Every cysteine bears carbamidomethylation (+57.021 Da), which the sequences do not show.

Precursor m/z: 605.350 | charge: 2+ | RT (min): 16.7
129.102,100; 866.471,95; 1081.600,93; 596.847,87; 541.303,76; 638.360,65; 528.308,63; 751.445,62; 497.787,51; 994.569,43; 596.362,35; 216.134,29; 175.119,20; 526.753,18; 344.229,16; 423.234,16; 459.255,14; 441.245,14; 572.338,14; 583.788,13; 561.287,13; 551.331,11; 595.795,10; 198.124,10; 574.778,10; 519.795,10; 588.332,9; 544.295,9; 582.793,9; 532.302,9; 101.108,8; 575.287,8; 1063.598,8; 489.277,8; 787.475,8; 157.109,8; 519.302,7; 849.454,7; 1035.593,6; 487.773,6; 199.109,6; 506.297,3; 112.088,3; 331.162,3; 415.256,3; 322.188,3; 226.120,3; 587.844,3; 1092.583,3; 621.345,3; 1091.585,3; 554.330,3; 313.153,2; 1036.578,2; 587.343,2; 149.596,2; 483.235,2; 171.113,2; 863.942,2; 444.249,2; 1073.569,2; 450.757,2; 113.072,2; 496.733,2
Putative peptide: KSKDISKTFR (firm)
Mods: none
Formula: C53H92N16O16
Calculated monoisotopic mass: 1208.6877 Da
Bond coverage: 9 of 9
Source protein: Plastin-1 (PLS1, Q14651)
Protein positions: 84-93
Organism: Homo sapiens
Order not fixed by the main ion series: none
Annotation:
m/z 175.12: y1 +R
m/z 322.19: y2 +F
m/z 423.23: y3 +T
m/z 551.33: y4 +K
m/z 638.36: y5 +S
m/z 751.45: y6 +I
m/z 866.47: y7 +D
m/z 994.57: y8 +K
m/z 497.79: y8²⁺
m/z 1081.60: y9 +S
m/z 541.30: y9²⁺
m/z 216.13: b2 +KS
m/z 344.23: b3 +K
m/z 459.26: b4 +D
m/z 572.34: b5 +I
m/z 787.48: b7 +SK
m/z 1035.59: b9 +TF
m/z 157.11: y1-H2O
m/z 849.45: y7-NH3
m/z 489.28: y8-NH3²⁺
m/z 1063.60: y9-H2O
m/z 532.30: y9-H2O²⁺
m/z 198.12: b2-H2O
m/z 199.11: b2-NH3
m/z 441.25: b4-H2O
m/z 554.33: b5-H2O
m/z 101.11: a1
m/z 331.16: SKD internal
m/z 112.09: Imm-R-NH3

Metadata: Sample from Homo sapiens. Acquired with HCD fragmentation.